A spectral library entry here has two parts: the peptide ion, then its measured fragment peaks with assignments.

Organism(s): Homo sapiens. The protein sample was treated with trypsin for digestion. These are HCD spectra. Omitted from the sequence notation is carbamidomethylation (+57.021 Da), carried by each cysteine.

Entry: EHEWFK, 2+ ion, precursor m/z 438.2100
110.072 17 Imm-H
120.082 16 Imm-F
129.103 45 y1-18
130.067 4
130.087 33 y1-17
136.076 1
147.114 35 y1
157.061 1
166.062 5
175.120 3
176.083 18
176.097 1
194.093 1
204.078 9
221.105 57
231.089 6
231.151 1
232.113 10
234.127 1
239.116 3 a2
244.113 3
249.100 100 b2-18
250.082 3
266.125 2
267.110 19 b2
270.125 3
276.172 6 y2-18
277.157 1 y2-17
280.110 3
288.137 3 EW-28 internal
289.135 5
294.183 36 y2
295.106 3
298.120 8 EW-18 internal
306.121 3
306.161 7 WF-28 internal
316.131 8 EW internal
334.156 1 WF internal
342.152 1
350.148 8
360.132 3
373.687 7 y5(2+)
378.143 67 b3-18
396.154 12 b3
429.207 4 precursor-18(2+)
435.170 5
445.188 1
447.165 1
452.193 1
453.190 3 HEW internal
480.263 17 y3
481.196 1
518.219 3
520.235 3
536.227 14
554.240 3 a4
564.223 16 b4-18
582.234 1 b4
591.295 16 y4-18
600.258 2 HEWF internal
609.307 18 y4
618.274 1
683.299 1
711.288 4 b5-18
Probability: 0.99

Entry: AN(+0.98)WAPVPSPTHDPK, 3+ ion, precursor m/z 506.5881
110.072 4 Imm-H
120.082 8
129.103 17 y1-18
130.066 13
130.087 5 y1-17
132.082 4
134.994 4
141.067 19
141.103 5 AP-28 internal
147.114 13 y1
157.098 6 PS-28 internal
158.097 5
159.078 10 a2
159.093 84 Imm-W
169.098 14 AP internal
169.135 57 PV-28 internal
185.094 9 PS internal
187.073 12 b2
187.088 8
197.130 31 PV internal
226.157 12 y2-18
230.131 10 WA-28 internal
241.099 5
244.167 98 y2
253.094 6 HD internal
256.093 6
258.126 13 WA internal
268.168 9 APV internal
274.121 8 N(+0.98)W-28 internal
284.104 6
291.169 6
302.116 13 N(+0.98)W internal
345.157 6 a3
347.684 5 y6(2+)
355.143 11 b3-18
372.170 5
373.153 28 b3
416.200 5
430.720 5 y8-18(2+)
439.725 44 y8(2+)
444.191 13 b4
451.197 31 PTHD internal
496.255 5 y4
537.785 8 y10(2+)
538.222 9
538.304 5
548.217 5
573.304 6 y11(2+)
617.272 9
635.283 80 PSPTHD internal
643.175 11
694.358 30 y6
717.417 5
734.354 5
742.355 5
781.390 11 y7
791.367 5
831.406 24
860.428 8 y8-18
878.443 100 y8
902.443 12
977.518 5 y9
1074.572 9 y10
1531.654 6
Probability: 0.99

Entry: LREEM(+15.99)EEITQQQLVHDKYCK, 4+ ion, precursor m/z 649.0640
129.102 100 y1-18
130.087 12 y1-17
136.076 47 Imm-Y
147.113 34 y1
175.119 95
183.150 12
185.165 12
213.088 13
213.160 16
215.139 15
230.114 29
240.098 13
240.135 13
244.165 29
253.167 11 b2-17
257.125 17
258.146 12
270.146 19
288.203 45
289.134 14 y2-18
307.143 34 y2
337.185 25
338.159 28 b5(2+)
370.682 29
420.187 28
425.699 12 y6(2+)
426.197 22
435.204 33
461.283 22
470.209 18 y3
528.277 40 b4
576.312 15
587.286 12 y9-17(2+)
596.787 11
597.289 13
598.302 27 y4
621.319 11
651.326 31 y10-17(2+)
673.363 79
675.315 30 b5
692.387 11
698.846 20
713.336 14 y5
715.351 30 y11-17(2+)
721.367 12
731.422 21
732.426 22
740.362 12 b6-64
763.390 19
766.377 16
774.387 38 y12(2+)
804.355 47 b6
830.933 13 y13(2+)
831.433 16 y13(2+) iso1
844.505 18
845.519 17
850.386 43 y6
869.399 28 b7-64
933.398 81 b7
949.465 13 y7
950.464 15 y7 iso1
1008.571 19
1046.492 12 b8
1062.545 16 y8
Probability: 0.99

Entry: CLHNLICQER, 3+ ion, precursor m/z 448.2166
102.055 6 Imm-E
110.071 31 Imm-H
112.087 5 Imm-R-17
115.087 4
120.081 27
127.086 5
129.101 21
130.086 4
133.042 24 a1
136.075 38
147.112 13
149.023 53
155.081 17
157.133 7
158.092 7 y1-17
167.034 6
167.054 6
175.119 43 y1
178.065 4
226.154 6
244.164 48
246.125 13 a2
248.124 24
252.108 5 HN internal
262.121 6
263.115 5 b4(2+)
283.138 4
287.135 5 y2-17
304.160 6 y2
305.658 19
319.632 6
341.217 11 NLI internal
345.223 17
353.691 4
360.028 4
361.025 28
361.153 14
362.025 40
365.191 5 LHN internal
370.158 4
387.164 12
393.177 5
411.179 16 b3
415.194 5 y3-17
420.688 6
432.220 21 y3
444.281 12
458.309 21
497.227 7 a4
508.195 6 b4-17
525.222 48 b4
543.312 5
575.222 16 y4-17
592.247 100 y4
605.376 12
610.310 5 a5
621.274 4 b5-17
622.281 4
626.371 4
627.376 4
638.303 34 b5
705.329 15 y5
706.424 6
1004.809 4
Probability: 0.99

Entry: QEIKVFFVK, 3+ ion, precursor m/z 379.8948
120.082 75 Imm-F
129.103 100 y1-18
130.087 29 y1-17
136.077 5
143.119 14
147.114 48 y1
159.093 4
175.121 5
183.151 9
185.166 14
195.078 6
197.131 3 y3(2+)
212.105 7
213.089 5
219.151 18 VF-28 internal
228.173 7 y2-18
240.100 20 b2-18
241.083 6 b2-17
242.188 10 IK internal
246.183 31 y2
247.146 11 VF internal
255.151 5
260.198 6
267.151 11 FF-28 internal
270.665 6 y4(2+)
272.177 9
276.681 11
281.673 7
290.678 9 b5-18(2+)
295.146 18 FF internal
335.226 16
350.216 9
353.184 12 b3-18
373.893 27 precursor-18(3+)
375.732 7 y6-17(2+)
384.248 9 y6(2+)
393.252 38 y3
394.214 9 VFF internal
419.245 4
423.750 12
440.790 6 y7(2+)
458.336 4
473.284 5
481.281 11 b4-18
482.271 8
496.301 7 y8-18(2+)
522.310 5 y4-18
532.331 11
540.322 44 y4
553.338 6
560.829 7
562.338 4
563.324 12
572.394 4
581.334 29 b5-17
629.343 4
639.391 28 y5
641.390 5
647.360 11
669.446 25
689.918 7
728.403 8 b6-17
767.485 10 y6
875.475 5 b7-17
Probability: 0.99

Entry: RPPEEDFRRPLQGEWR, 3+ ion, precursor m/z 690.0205
129.102 11
136.076 7
157.108 18 y1-18
158.093 4 y1-17
159.092 4 Imm-W
173.129 4
175.119 21 y1
183.149 6 PL-28 internal
187.145 5
211.145 3 PL internal
215.140 5
254.162 5 b2
298.177 4
302.114 6
361.198 39 y2
372.225 3
480.258 4 b4
516.794 7
521.283 9 y8(2+)
571.292 5
575.330 32
581.307 3
594.820 5
603.291 3
626.322 3
631.987 4
637.984 7 y15(3+)
641.847 4
643.354 4
651.858 5
664.351 21 y10-17(2+)
664.667 8
670.009 11
670.341 21
672.345 5
672.670 4
672.867 27 y10(2+)
673.329 6
676.013 11
678.342 29
684.016 67 precursor-18(3+)
684.349 100 precursor-17(3+)
702.356 3
707.301 3 b6-17
724.326 31 b6
730.381 4 y11(2+)
817.464 7
830.410 8
837.415 4
845.424 6 b14-18(2+)
845.921 13 b14-17(2+)
854.430 9 b14(2+)
878.436 6
885.458 13 y7
907.947 8 y14(2+)
926.968 5
939.465 5
947.475 7 b15(2+)
947.970 16 y15-17(2+)
956.472 11 y15(2+)
959.458 5
982.414 5
1072.542 8
1282.693 3
Probability: 0.99